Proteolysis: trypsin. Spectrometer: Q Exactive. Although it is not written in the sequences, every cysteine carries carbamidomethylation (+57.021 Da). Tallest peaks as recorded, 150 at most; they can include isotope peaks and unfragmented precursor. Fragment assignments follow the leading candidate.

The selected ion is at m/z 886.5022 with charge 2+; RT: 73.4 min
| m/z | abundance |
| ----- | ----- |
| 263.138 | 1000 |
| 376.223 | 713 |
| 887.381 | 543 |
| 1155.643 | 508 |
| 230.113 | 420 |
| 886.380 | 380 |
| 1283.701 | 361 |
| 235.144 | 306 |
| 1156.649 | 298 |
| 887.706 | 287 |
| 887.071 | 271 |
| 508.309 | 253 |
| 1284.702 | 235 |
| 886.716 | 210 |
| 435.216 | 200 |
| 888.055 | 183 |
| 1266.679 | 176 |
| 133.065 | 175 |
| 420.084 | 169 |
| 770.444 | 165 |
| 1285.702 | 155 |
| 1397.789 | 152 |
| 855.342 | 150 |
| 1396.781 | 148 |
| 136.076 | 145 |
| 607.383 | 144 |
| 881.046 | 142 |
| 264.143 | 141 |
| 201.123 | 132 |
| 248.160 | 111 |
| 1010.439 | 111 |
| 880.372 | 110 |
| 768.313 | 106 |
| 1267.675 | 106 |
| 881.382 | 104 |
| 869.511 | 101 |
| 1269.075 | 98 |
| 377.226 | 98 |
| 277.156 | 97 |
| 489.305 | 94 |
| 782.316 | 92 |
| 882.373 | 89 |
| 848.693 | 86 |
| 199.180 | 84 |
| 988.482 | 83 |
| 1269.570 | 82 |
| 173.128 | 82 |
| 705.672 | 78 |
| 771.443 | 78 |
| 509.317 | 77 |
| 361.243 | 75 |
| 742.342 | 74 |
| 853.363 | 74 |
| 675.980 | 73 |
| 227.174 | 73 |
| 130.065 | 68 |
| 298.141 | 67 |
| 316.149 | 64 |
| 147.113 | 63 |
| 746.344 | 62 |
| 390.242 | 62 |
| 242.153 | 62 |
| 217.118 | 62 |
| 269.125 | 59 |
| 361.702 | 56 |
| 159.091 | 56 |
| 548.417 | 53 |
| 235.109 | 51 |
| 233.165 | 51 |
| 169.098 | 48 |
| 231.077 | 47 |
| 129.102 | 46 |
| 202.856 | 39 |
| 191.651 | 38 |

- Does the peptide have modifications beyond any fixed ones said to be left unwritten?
  Modifications to report: none.

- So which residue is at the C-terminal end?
  Lysine, i.e. K.

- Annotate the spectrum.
  147.113: y1, 248.160: y2, 361.243: y3, 508.309: y4, 607.383: y5, 770.444: y6, 869.511: y7, 1155.643: y10, 1283.701: y11, 1396.781: y12, 263.138: b2, 376.223: b3, 489.305: b4, 129.102: y1-18, 1266.679: y11-17, 235.144: a2, 199.180: internal-LI-28, 227.174: internal-LI, 230.113: internal-TQ, 277.156: internal-YL, 136.076: Y immonium, 264.143: b2+i, 377.226: b3+i, 509.317: y4+i, 771.443: y6+i, 1156.649: y10+i, 1267.675: y11-17+i, 1284.702: y11+i, 1285.702: y11+2i, 1397.789: y12+i

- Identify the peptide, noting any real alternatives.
  VYLIQGTQVYVFLTK
Estimated confidence: confident, 99%

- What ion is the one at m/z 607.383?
  m/z 607.383 is assigned as y5, that is, the last 5 residues (VFLTK), charge 1+.

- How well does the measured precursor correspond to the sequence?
  Taking 886.5033 as the calculated m/z, the error equals -1.2 ppm.